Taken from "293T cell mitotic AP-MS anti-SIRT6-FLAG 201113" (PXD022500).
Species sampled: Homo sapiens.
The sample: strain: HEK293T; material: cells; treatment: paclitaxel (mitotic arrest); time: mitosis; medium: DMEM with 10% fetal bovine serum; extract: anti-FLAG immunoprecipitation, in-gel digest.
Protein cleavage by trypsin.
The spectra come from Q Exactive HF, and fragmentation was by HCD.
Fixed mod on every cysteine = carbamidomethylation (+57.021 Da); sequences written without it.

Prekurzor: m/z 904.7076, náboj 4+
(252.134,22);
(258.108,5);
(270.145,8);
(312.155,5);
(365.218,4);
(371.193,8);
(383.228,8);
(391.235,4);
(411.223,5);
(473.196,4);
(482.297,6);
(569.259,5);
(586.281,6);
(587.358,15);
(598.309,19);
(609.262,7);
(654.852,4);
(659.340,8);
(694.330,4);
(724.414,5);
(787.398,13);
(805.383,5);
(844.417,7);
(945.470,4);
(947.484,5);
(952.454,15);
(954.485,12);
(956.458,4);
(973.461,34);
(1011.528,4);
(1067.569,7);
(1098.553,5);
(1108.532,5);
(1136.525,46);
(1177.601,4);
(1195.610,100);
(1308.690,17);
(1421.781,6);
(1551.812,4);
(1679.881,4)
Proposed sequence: no peptide assigned